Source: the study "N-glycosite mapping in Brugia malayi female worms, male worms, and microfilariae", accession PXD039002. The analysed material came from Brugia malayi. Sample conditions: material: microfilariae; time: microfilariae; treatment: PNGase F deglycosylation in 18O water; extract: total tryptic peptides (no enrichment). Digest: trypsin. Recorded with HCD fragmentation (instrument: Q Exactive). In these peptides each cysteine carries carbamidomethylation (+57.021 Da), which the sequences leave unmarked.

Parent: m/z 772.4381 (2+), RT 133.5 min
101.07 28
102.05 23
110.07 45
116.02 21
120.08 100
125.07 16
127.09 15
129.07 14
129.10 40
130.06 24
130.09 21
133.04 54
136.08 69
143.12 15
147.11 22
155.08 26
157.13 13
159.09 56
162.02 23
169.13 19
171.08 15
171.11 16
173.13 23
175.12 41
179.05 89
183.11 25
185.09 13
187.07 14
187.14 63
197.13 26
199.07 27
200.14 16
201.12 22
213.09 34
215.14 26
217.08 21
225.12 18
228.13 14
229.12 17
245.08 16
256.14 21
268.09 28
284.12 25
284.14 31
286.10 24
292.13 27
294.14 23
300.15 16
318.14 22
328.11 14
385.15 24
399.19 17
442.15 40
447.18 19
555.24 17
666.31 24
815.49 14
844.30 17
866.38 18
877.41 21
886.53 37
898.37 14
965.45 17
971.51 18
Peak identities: 102.05 -> imm. E | 175.12 -> y1 | 187.14 -> a2 | 197.13 -> b2-H2O | 215.14 -> b2 | 815.49 -> y7 | 886.53 -> y8
Best hit: TLTDNIALITEALR, 0.90
Modifications: none
Theoretical neutral mass: 1542.8617 Da
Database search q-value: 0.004
Precursor neutral mass: 1542.862 Da
Residues whose order the peaks leave open: T1-L2, T3-I6, L8-L13